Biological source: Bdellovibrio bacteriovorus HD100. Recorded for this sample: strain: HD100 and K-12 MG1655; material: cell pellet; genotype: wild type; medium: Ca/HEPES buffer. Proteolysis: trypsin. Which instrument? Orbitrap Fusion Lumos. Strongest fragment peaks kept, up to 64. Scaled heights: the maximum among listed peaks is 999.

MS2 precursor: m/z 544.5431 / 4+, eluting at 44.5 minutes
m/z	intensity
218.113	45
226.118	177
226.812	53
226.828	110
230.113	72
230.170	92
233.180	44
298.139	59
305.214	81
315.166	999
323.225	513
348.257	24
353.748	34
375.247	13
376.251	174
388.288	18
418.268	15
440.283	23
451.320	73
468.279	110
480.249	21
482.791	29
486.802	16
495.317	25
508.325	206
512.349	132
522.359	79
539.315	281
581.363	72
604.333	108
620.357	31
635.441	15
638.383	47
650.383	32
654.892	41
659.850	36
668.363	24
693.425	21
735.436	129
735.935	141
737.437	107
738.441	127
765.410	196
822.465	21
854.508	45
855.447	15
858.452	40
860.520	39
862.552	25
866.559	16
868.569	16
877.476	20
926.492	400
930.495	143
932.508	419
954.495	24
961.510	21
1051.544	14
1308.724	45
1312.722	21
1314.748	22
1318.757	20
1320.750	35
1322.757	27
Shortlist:
#1 [TMTpro]-AYVDSQNEEEVRK[TMTpro] (90%)
Formula: C81[13C]14H153N21[15N]4O32
Calculated mass: 2174.1465 Da
Explained intensity: 15%
Cleavages seen: 9 of 12
Taxon: Bdellovibrio bacteriovorus
Observed mass: 2174.143 Da
Identified fragments: 305.214 = whole tag; 348.257 = a1+; 353.748 = y3++; 376.251 = b1+; 418.268 = y4++; 451.320 = y1+; 482.791 = y5++; 539.315 = b2+; 604.333 = y7++; 638.383 = b3+; 659.850 = y8-NH3++; 668.363 = y8++